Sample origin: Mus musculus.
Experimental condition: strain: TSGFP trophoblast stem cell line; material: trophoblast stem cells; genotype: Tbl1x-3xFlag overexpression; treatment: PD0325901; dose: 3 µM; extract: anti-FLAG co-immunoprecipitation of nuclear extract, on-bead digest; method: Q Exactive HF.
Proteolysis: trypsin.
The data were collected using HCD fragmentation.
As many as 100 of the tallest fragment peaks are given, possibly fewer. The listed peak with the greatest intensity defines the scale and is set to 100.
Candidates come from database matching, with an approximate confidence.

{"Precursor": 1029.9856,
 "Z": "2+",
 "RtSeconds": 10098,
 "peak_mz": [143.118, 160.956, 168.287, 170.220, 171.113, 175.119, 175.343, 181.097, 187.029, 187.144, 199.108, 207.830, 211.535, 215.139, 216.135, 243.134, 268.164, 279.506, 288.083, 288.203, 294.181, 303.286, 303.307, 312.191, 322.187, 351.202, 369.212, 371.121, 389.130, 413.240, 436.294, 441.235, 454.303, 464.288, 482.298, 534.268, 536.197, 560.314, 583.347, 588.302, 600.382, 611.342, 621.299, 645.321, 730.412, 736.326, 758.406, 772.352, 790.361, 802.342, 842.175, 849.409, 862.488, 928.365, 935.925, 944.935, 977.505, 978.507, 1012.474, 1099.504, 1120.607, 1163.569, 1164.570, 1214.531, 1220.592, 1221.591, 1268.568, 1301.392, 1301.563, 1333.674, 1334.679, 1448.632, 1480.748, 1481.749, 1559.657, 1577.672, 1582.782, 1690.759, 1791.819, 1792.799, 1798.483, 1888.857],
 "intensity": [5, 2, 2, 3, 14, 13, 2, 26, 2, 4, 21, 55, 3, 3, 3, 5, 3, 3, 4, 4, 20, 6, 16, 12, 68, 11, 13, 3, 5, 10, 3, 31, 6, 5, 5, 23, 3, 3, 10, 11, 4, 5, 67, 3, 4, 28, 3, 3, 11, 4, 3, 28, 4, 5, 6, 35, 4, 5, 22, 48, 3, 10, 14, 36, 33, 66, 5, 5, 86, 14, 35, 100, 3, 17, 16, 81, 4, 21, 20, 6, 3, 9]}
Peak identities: 1448.632 y12+ | 1301.563 y11+ | 1577.672 y13+ | 322.187 y2+ | 621.299 y5+ | 1099.504 y9+ | 1214.531 y10+ | 944.935 y16++ | 441.235 PTLE internal | 849.409 y7+ | 736.326 y6+ | 181.097 PT-H2O internal | 534.268 y4+ | 1012.474 y8+ | 1690.759 y14+ | 199.108 PT internal | 294.181 LPT-H2O internal | 1791.819 y15+ | 1559.657 y13-H2O+ | 171.113 b2+ | 175.119 y1+ | 369.212 b4+ | 312.191 LPT internal | 588.302 PTLEF internal | 351.202 b4-H2O+ | 583.347 a6+ | 1888.857 y16+ | 454.303 a5+ | 935.925 y16-H2O++ | 464.288 b5-H2O+ | 611.342 b6+ | 482.298 b5+ | 243.134 LE internal | 143.118 a2+ | 730.412 a7+ | 187.144 TL-CO internal | 758.406 b7+ | 215.139 TL internal | 268.164 b3+
Rank 1: GLPTLEFSDSYLDSPDFR
Estimated confidence: very high
PTMs: none
Theoretical neutral mass: 2057.9582 Da
Explained intensity: 70%
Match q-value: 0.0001
Source protein: Rho GTPase-activating protein 42 (Arhgap42, B2RQE8)
Position in protein: 2-19
Organism: Mus musculus
Measured neutral mass: 2057.957 Da
Stretches of unproven order: G1-L2, P15-D16